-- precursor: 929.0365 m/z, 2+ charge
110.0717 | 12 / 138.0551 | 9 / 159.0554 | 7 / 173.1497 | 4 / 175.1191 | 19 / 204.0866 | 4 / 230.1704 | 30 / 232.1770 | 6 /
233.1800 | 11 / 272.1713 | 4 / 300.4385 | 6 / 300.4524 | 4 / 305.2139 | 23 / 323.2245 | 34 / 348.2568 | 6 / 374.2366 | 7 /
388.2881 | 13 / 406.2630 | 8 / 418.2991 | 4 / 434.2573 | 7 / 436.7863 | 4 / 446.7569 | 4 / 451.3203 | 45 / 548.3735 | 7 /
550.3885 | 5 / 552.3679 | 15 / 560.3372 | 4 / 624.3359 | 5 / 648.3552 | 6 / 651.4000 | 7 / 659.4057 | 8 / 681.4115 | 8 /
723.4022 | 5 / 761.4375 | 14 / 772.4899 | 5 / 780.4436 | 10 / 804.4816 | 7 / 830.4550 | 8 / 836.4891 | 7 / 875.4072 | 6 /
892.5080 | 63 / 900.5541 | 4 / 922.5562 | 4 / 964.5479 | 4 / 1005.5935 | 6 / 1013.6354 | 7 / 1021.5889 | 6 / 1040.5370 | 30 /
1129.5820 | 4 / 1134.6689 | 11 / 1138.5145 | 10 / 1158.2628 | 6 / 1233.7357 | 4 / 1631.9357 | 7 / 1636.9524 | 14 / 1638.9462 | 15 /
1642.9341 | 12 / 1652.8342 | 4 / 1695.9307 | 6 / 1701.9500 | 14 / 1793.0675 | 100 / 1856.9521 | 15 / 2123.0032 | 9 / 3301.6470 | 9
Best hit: [TMTpro]-TM[Oxidation]AVLQIEAEK[TMTpro] - fairly confident, 90%
Modified residues: a TMTpro tag on the N-terminus, oxidation on M2 and a TMTpro tag on K11 | Elemental formula: C69[13C]14H143N15[15N]4O25S | Theoretical neutral mass: 1856.0574 Da | Share of listed intensity explained: 21% | Bonds covered: 8 of 10 | From protein: NADH dehydrogenase [ubiquinone] 1 beta subcomplex subunit 5, mitochondrial (NDUFB5, O43674) | Protein's organism: Homo sapiens | Order not shown by the fragments: M2-A3, A9-E10
Explained peaks: {"y1": 451.32, "y3": 651.40, "y4": 780.44, "y6": 1021.59, "y7": 1134.67, "y8": 1233.74, "b1": 406.26, "b3": 624.34, "b4": 723.40, "b5": 836.49, "b6": 964.55, "b3-CH4SO": 560.34, "b4-CH4SO": 659.41, "b5-CH4SO": 772.49, "b6-CH4SO": 900.55, "b7-CH4SO": 1013.64, "whole tag": 305.21}

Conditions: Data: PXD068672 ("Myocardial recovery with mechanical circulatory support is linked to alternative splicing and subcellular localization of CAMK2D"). The sample comes from Homo sapiens. Sample details: material: left ventricular myocardium. Cleaved with trypsin. Instrument | Q Exactive HF-X. Fragments with a clear isotope pattern were recalculated as singly charged ions.